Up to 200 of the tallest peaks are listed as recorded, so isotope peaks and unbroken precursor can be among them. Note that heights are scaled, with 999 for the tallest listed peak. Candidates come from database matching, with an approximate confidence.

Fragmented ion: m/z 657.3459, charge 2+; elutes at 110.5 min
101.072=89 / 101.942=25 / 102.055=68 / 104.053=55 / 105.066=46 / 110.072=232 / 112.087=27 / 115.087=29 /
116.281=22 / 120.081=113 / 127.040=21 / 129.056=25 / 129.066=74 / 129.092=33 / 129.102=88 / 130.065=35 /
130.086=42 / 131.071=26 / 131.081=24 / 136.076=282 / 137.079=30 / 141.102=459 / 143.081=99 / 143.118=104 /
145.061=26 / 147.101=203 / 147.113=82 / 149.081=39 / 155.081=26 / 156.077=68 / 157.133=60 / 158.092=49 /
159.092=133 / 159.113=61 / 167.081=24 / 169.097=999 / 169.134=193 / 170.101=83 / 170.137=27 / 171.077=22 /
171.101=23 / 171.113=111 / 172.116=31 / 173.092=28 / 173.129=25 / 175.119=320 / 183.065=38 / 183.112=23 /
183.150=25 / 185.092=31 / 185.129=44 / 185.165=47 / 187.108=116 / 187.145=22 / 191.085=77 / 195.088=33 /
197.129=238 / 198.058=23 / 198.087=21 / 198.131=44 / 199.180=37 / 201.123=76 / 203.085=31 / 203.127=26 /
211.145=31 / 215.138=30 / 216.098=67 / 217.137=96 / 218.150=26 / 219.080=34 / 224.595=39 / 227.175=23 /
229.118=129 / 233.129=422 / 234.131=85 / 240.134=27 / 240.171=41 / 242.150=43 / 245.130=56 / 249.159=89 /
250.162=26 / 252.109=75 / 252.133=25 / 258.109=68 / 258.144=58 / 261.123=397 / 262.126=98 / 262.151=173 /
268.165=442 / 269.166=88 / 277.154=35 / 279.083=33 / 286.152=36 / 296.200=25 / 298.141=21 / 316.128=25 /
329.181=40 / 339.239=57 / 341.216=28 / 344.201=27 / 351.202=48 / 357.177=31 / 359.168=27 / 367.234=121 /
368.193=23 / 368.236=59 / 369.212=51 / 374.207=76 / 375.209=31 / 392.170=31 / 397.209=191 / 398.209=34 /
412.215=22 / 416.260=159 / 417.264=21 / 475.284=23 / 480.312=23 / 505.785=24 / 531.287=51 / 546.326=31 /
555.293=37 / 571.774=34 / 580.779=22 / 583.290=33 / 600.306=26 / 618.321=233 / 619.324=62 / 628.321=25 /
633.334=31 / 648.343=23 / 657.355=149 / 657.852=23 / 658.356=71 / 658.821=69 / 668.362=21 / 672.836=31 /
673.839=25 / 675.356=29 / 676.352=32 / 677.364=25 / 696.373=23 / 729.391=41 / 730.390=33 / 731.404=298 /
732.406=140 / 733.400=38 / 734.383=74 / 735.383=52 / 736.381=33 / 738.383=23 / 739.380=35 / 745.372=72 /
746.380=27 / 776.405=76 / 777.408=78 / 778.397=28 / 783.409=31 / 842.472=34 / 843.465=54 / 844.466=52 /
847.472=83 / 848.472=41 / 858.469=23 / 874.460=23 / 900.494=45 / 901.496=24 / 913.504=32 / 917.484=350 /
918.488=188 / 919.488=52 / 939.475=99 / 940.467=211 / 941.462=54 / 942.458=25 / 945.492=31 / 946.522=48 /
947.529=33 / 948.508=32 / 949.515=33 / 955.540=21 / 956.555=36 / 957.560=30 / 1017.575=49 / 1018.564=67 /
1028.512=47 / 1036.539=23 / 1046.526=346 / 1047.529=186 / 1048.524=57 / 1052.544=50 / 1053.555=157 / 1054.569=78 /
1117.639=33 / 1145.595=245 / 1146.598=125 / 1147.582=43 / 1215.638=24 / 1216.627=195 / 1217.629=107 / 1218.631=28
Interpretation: PAVEWLSDLQR, firm, 99%
PTMs: none
Calculated monoisotopic mass: 1312.6776 Da
Matched intensity: 44%
Bonds covered: 9 of 10
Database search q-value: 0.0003
Protein: Flagellar associated protein (CHLRE_03g171900v5, A0A2K3DX53)
Protein positions: 12-22
Precursor neutral mass: 1312.677 Da
Stretches of unproven order: L9-Q10
What each peak is: 101.072 [imm. Q], 102.055 [imm. E], 112.087 [imm. R-NH3], 141.102 [a2], 143.118 [AV-CO internal], 158.092 [y1-NH3], 159.092 [imm. W], 169.097 [b2], 170.101 [b2 13C], 171.113 [AV internal], 172.116 [AV internal 13C], 173.129 [LS-CO internal], 175.119 [y1], 183.112 [LS-H2O internal], 201.123 [LS internal], 229.118 [VE internal], 240.171 [a3], 242.150 [LQ internal], 268.165 [b3], 269.166 [b3 13C], 286.152 [y2-NH3], 316.128 [EW internal], 357.177 [DLQ internal], 369.212 [a4], 397.209 [b4], 398.209 [b4 13C], 416.260 [y3], 417.264 [y3 13C], 531.287 [y4], 555.293 [a5], 583.290 [b5], 600.306 [y5-H2O], 618.321 [y5], 619.324 [y5 13C], 648.343 [precursor-H2O++], 696.373 [b6], 731.404 [y6], 732.406 [y6 13C], 783.409 [b7], 917.484 [y7], 918.488 [y7 13C], 919.488 [y7 13C2], 1028.512 [y8-H2O], 1046.526 [y8], 1047.529 [y8 13C], 1048.524 [y8 13C2], 1145.595 [y9], 1146.598 [y9 13C], 1216.627 [y10], 1217.629 [y10 13C], 1218.631 [y10 13C2]

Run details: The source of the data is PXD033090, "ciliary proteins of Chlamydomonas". The specimen is from Chlamydomonas reinhardtii. Conditions of this sample: strain: 21gr (CC-1690, mt+); genotype: wild type; material: cilia. The digest was prepared with trypsin. Data were collected with HCD fragmentation on Q Exactive HF.